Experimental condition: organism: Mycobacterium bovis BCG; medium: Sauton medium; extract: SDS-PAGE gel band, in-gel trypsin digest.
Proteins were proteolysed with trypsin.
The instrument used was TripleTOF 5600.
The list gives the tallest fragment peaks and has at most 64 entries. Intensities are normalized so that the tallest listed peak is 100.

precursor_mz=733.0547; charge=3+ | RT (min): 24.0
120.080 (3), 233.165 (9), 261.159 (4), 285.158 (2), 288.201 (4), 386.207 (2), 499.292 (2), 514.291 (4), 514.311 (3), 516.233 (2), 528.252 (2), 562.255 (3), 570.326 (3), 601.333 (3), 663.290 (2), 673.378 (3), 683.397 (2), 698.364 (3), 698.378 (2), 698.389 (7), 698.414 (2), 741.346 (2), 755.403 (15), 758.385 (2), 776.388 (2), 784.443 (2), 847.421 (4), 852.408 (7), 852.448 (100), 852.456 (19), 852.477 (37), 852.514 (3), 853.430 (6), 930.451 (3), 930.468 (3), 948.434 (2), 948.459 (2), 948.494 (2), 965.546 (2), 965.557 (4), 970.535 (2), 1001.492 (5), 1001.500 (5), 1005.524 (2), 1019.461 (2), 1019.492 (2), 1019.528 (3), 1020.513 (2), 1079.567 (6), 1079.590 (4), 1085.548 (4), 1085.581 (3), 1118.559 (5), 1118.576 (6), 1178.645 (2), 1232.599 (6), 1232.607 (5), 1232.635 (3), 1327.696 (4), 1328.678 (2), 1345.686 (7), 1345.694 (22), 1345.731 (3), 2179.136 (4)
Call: FIDADTLATAVNLPGPSPELR
P(correct): 99%
Modifications: none; Elemental formula: C98H157N25O32; Precursor neutral mass: 2196.142 Da; Order not shown by the fragments: F1-I2, D3-D5, P18-E19, L20-R21
Assigned peaks:
* 120.080 = imm. F
* 233.165 = a2
* 261.159 = b2
* 288.201 = y2
* 514.291 = y4
* 562.255 = b5
* 601.333 = y5
* 663.290 = b6
* 698.378 = y6
* 755.403 = y7
* 758.385 = b7-H2O
* 776.388 = b7
* 847.421 = b8
* 852.456 = y8
* 930.451 = b9-H2O
* 948.459 = b9
* 965.546 = y9
* 1001.492 = b10-H2O
* 1019.492 = b10
* 1079.590 = y10
* 1118.576 = b11
* 1178.645 = y11
* 1232.607 = b12
* 1327.696 = b13-H2O
* 1328.678 = b13-NH3
* 1345.694 = b13